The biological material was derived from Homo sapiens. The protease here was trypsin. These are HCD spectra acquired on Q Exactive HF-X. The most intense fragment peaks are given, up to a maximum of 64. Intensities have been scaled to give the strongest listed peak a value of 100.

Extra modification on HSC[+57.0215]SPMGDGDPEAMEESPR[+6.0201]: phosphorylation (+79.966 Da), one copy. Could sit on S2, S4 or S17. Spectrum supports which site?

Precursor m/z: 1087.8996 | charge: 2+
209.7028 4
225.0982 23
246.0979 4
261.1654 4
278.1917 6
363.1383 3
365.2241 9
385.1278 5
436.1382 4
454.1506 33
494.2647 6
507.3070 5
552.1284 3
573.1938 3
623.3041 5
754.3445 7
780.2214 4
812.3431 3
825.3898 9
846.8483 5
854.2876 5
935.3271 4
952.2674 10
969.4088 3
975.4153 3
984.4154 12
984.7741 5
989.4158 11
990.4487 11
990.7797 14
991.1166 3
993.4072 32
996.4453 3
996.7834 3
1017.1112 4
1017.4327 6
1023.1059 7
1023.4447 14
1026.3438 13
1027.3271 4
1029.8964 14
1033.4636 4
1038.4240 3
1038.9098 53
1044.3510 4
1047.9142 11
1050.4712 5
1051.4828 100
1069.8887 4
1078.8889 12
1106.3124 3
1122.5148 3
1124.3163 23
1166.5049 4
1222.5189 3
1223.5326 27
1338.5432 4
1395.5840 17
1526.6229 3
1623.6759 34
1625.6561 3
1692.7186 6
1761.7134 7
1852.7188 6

Compatible with b2 at 225.0982 and b3 at 385.1278: S4. Not compatible: S2. Checked against y9 at 1051.4828, y11 at 1223.5326 and y15 at 1623.6759: S4 fits, no fit for S17. The answer is S4, corresponding to HSC[+57.0215]S[+79.9663]PMGDGDPEAMEESPR[+6.0201].

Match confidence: confident
Peak labels:
* 278.1917 = y2
* 365.2241 = y3
* 494.2647 = y4
* 623.3041 = y5
* 754.3445 = y6
* 825.3898 = y7
* 1051.4828 = y9
* 1166.5049 = y10
* 1223.5326 = y11
* 1338.5432 = y12
* 1395.5840 = y13
* 1526.6229 = y14
* 1623.6759 = y15
* 812.3431 = y15++
* 225.0982 = b2
* 385.1278 = b3
* 552.1284 = b4
* 780.2214 = b6
* 952.2674 = b8
* 1124.3163 = b10
* 261.1654 = y2-NH3
* 1033.4636 = y9-H2O
* 846.8483 = y16-H3PO4++
* 1852.7188 = y17-H3PO4
* 454.1506 = b4-H3PO4
* 854.2876 = b8-H3PO4
* 1026.3438 = b10-H3PO4
* 1106.3124 = b10-H2O
* 1038.9098 = p-H3PO4++
* 1078.8889 = p-H2O++
* 573.1938 = internal PMGDGD